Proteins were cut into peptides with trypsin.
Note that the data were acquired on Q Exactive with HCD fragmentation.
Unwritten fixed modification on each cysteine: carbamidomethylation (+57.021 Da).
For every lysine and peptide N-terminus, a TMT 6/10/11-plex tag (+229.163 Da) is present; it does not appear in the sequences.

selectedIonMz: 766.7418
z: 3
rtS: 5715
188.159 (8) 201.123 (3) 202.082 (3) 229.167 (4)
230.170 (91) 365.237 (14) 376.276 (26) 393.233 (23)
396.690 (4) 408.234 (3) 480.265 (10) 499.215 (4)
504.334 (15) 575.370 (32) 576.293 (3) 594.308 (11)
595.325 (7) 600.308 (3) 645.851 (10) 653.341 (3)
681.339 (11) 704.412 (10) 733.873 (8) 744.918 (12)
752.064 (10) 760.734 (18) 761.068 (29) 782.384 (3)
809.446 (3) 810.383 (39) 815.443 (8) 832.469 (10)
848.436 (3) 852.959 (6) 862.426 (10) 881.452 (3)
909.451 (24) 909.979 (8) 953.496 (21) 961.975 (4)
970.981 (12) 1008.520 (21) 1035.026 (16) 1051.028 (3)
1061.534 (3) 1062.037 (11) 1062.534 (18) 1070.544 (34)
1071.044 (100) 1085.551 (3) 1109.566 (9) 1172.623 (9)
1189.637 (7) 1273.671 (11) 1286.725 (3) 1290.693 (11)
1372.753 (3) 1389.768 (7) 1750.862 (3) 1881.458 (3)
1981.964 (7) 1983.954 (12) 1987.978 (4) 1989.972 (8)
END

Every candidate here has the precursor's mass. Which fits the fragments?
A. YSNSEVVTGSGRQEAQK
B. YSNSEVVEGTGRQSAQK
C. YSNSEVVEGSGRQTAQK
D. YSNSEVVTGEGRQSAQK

Option A: YSNSEVVTGSGRQEAQK.

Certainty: high
Peaks accounted for:
230.170,intact tag
810.383,b5
575.370,y3
761.068,precursor-NH3 3+
376.276,y1
909.451,b6
393.233,b1
953.496,y16 2+
1008.520,b7
760.734,precursor-H2O 3+
504.334,y2
365.237,a1
744.918,y12 2+
681.339,b4
594.308,b3
1290.693,y10
1273.671,y10-NH3
862.426,b14 2+
832.469,y5
645.851,y10 2+
480.265,b2
704.412,y4
1172.623,y9-NH3
1109.566,b8
733.873,b12 2+
815.443,y5-NH3
909.979,y15 2+
1389.768,y11
1189.637,y9
595.325,y9 2+
852.959,y14 2+
961.975,b16 2+
202.082,internal SN
809.446,y13 2+
576.293,b3-H2O
653.341,a4
782.384,a5
881.452,a6
201.123,internal VT